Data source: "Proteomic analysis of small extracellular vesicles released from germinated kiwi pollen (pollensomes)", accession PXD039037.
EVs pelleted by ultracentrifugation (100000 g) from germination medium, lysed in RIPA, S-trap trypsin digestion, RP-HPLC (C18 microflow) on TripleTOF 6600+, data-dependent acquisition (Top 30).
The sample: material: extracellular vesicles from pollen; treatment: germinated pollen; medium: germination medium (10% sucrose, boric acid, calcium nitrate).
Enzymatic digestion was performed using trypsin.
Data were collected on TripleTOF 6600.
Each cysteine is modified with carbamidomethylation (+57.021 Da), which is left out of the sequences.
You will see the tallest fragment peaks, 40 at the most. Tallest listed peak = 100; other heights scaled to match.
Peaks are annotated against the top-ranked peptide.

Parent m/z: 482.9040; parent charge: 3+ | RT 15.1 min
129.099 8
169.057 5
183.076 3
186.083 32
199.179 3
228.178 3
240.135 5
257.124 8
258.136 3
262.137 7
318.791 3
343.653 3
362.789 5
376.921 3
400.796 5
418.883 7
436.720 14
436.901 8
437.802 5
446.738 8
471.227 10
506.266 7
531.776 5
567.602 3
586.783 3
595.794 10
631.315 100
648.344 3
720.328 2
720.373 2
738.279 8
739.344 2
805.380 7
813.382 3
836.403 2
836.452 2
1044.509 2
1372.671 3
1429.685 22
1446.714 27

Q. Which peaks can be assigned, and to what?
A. 262.137 [y2], 506.266 [y4], 805.380 [y7], 531.776 [y9^2], 595.794 [y10^2], 631.315 [y11^2], 257.124 [b3], 813.382 [b8], 471.227 [b9^2], 1044.509 [y9-H2O], 586.783 [y10-H2O^2], 1372.671 [y12-NH3]

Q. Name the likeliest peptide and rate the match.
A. GQAQEKGNQLMDK 99%